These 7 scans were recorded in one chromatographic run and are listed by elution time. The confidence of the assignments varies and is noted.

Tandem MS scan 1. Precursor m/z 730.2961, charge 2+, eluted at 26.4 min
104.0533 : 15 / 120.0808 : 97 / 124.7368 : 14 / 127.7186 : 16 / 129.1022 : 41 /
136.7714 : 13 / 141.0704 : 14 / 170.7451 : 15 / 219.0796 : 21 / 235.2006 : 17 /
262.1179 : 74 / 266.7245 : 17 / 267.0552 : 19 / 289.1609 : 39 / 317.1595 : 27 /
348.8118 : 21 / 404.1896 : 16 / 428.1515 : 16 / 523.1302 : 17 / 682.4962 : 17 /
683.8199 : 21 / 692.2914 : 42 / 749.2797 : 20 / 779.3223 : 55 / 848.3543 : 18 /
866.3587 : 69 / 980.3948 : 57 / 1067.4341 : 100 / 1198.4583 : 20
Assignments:
289.1609	y3 +GGR
404.1896	y4 +N[+0.9840]
692.2914	y7 +SSN
779.3223	y8 +S
866.3587	y9 +S
980.3948	y10 +N
1067.4341	y11 +S
1198.4583	y12 +M
262.1179	b3 +GGF
848.3543	y9-H2O
219.0796	internal MS
104.0533	imm M
120.0808	imm F
Best match: GGFMSNSSSSNN[+0.9840]GGR, 98%
Calculated mass: 1458.5794 Da
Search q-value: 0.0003

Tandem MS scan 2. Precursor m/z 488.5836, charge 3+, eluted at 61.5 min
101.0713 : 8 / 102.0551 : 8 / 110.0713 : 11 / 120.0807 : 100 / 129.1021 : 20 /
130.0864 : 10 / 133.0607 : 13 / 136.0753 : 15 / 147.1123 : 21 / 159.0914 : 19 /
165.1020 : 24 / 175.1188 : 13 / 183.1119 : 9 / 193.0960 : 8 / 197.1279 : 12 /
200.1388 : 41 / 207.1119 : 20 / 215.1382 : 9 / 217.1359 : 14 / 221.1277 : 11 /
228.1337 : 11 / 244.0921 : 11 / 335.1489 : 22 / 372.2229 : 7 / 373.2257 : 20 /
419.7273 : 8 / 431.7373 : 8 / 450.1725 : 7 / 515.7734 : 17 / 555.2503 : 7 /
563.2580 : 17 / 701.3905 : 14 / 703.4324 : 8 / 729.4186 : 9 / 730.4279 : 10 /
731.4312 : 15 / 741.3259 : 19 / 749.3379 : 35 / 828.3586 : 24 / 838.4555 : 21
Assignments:
147.1123	y1 +K
244.0921	b2 +DQ
129.1021	y1-H2O
130.0864	y1-NH3
101.0713	imm Q
110.0713	imm H
136.0753	imm Y
Best match: DQVVNLHYM[+15.9949]LSK picked at isotope +1, 35%; or another sequence or form, 65%

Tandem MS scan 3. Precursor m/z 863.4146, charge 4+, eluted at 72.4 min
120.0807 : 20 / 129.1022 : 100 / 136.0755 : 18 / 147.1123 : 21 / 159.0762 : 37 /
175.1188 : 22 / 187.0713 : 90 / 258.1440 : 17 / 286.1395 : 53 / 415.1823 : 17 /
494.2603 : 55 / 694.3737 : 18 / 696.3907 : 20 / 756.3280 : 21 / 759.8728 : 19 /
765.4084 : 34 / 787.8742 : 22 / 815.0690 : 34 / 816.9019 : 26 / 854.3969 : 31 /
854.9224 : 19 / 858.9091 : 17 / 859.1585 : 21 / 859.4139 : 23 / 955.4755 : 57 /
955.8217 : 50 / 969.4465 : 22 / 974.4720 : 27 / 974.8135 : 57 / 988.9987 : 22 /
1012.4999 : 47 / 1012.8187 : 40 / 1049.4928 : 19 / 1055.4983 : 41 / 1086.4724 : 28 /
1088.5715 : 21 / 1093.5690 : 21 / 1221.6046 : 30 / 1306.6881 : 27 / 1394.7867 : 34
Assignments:
147.1123	y1 +K
494.2603	y4 +PSY
694.3737	y6 +SL
765.4084	y7 +A
1093.5690	y10 +TNL
696.3907	y13 2+ +GKL
1221.6046	y23 2+
955.4755	y27 3+
974.4720	y28 3+ +G
1012.8187	y29 3+ +N[+0.9840]
187.0713	b2 +DA
286.1395	b3 +V
415.1823	b4 +E
129.1022	y1-H2O
159.0762	a2
258.1440	a3
858.9091	precursor-H2O 4+
859.1585	precursor-NH3 4+
136.0755	imm Y
859.4139	precursor-NH3 4+ 13C
974.8135	y28 3+ 13C
Best match: DAVEN[+0.9840]GPSTHPGATHVEDEDGKLTNLASLPSYK, 75%; or DAVENGPSTHPGATHVEDEDGKLTNLASLPSYK picked at isotope +1, 15%

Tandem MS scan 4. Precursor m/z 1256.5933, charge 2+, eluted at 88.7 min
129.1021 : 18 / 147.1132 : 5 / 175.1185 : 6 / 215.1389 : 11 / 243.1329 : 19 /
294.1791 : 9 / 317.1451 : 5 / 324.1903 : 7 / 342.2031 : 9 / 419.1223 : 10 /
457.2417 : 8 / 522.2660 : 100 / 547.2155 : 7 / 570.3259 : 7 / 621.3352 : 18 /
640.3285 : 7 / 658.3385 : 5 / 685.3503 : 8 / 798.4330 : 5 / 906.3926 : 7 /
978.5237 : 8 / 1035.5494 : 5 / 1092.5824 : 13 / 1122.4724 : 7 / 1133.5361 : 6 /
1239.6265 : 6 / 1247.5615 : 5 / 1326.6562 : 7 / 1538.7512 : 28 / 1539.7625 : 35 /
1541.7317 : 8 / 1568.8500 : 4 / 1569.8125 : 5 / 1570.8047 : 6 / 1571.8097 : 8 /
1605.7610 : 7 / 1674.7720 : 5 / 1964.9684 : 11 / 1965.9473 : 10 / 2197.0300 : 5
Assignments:
147.1132	y1 +K
294.1791	y2 +F
457.2417	y3 +Y
570.3259	y4 +L
685.3503	y5 +D
798.4330	y6 +I
1605.7610	y13
1964.9684	y16 +PYV
419.1223	b4
547.2155	b5 +K
906.3926	b8 +PYV
1122.4724	b10 +TD
129.1021	y1-H2O
1247.5615	precursor-NH3 2+
342.2031	internal IID
Best match: MDGDKPYVTDNSNYIIDLYFK picked at isotope +1, 98%
Calculated mass: 2510.1675 Da
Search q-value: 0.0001
Organism: Marchantia polymorpha

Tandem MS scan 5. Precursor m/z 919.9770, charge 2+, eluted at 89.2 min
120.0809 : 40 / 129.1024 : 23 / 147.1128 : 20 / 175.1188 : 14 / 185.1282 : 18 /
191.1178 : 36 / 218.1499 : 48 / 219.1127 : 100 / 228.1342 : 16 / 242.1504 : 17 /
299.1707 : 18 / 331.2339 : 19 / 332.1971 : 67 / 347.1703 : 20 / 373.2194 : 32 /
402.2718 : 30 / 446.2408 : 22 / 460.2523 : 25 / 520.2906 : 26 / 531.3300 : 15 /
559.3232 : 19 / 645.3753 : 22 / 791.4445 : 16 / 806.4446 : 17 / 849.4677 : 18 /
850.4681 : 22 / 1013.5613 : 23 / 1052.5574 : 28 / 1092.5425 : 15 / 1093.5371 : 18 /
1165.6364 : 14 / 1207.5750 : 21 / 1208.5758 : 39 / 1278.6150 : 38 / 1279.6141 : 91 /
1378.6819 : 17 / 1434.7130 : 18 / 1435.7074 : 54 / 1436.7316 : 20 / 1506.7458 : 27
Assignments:
175.1188	y1 +R
373.2194	y3 +PT
520.2906	y4 +F
791.4445	y7 +SAI
1052.5574	y9 +NF
1165.6364	y10 +L
185.1282	b2 +IA
242.1504	b3 +G
299.1707	b4 +G
1435.7074	y13-NH3
332.1971	internal AIF
446.2408	internal ALNF
120.0809	imm F
Best match: IAGGSTDALNFSAIFPTR picked at isotope +1, 99%
Calculated mass: 1836.9370 Da
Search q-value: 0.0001
Organism: Marchantia polymorpha

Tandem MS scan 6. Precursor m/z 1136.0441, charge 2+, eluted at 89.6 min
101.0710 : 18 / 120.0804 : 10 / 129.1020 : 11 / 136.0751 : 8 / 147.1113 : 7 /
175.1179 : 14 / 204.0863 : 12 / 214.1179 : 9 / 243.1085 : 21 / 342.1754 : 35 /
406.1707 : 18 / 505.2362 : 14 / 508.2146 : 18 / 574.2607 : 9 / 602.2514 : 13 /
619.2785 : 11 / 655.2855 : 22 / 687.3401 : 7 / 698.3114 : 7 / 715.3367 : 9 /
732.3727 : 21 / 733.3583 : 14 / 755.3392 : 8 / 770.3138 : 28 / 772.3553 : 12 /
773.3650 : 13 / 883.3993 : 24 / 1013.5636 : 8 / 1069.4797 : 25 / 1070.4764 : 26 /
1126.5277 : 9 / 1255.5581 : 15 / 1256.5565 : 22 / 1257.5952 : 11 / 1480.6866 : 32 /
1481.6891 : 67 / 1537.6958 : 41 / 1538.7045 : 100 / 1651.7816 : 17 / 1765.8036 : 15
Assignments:
147.1113	y1 +K
508.2146	y5
655.2855	y6 +F
770.3138	y7 +D
883.3993	y8 +L
1069.4797	y9 +W
1255.5581	y11 +SV
1480.6866	y14 +PGA
1537.6958	y15 +G
214.1179	b2 +VN
342.1754	b3 +Q
505.2362	b4 +Y
619.2785	b5 +N
732.3727	b6 +L
129.1020	y1-H2O
602.2514	b5-NH3
715.3367	b6-NH3
772.3553	b7-NH3
1126.5277	precursor-NH3 2+
243.1085	internal NQ
406.1707	internal NQY
101.0710	imm Q
120.0804	imm F
136.0751	imm Y
773.3650	b7-NH3 13C
1070.4764	y9 13C
1256.5565	y11 13C
1481.6891	y14 13C
1538.7045	y15 13C
Best match: VNQYNLGPGASVWLDFGSGC[+57.0215]K picked at isotope +2, 99%
Calculated mass: 2268.0634 Da
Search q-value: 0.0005

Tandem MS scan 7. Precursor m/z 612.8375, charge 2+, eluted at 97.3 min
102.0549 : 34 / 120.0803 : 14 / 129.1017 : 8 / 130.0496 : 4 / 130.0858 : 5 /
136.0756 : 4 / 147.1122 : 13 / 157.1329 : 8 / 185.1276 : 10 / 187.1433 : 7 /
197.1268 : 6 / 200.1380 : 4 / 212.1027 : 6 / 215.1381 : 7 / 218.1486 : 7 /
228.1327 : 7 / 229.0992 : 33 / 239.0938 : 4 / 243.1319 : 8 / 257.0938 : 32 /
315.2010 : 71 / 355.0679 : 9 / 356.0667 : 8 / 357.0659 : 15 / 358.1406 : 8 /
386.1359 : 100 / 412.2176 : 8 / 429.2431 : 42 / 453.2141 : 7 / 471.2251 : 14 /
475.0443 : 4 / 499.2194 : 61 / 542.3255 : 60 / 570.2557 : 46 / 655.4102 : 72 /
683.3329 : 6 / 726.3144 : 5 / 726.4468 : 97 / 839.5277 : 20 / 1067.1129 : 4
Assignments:
147.1122	y1 +K
218.1486	y2 +A
315.2010	y3 +P
429.2431	y4 +N
542.3255	y5 +L
655.4102	y6 +I
726.4468	y7 +A
839.5277	y8 +L
257.0938	b2 +C[+39.9949]L
386.1359	b3 +E
499.2194	b4 +L
570.2557	b5 +A
683.3329	b6 +I
129.1017	y1-H2O
130.0858	y1-NH3
200.1380	y2-H2O
412.2176	y4-NH3
229.0992	a2
358.1406	a3
471.2251	a4
157.1329	internal LA-CO
185.1276	internal LA
212.1027	internal NP
215.1381	internal LE-CO
228.1327	internal LN
243.1319	internal LE
102.0549	imm E
Best match: C[+39.9949]LELAILNPAK, 75%; or another sequence or form, 25%

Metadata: Species sampled: Marchantia polymorpha. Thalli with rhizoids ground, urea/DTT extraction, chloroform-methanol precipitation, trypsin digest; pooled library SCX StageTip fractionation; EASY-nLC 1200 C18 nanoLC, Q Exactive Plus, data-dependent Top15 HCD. The sample: run type: fraction series; material: thallus with rhizoids; pooled conditions: Tak-1, Tak-2, Mpfer-1, Mpmri-1; extract: strong cation exchange fractionation; fraction: SCX fraction 7. Protein cleavage by trypsin. How were the spectra acquired? On Q Exactive Plus, using HCD.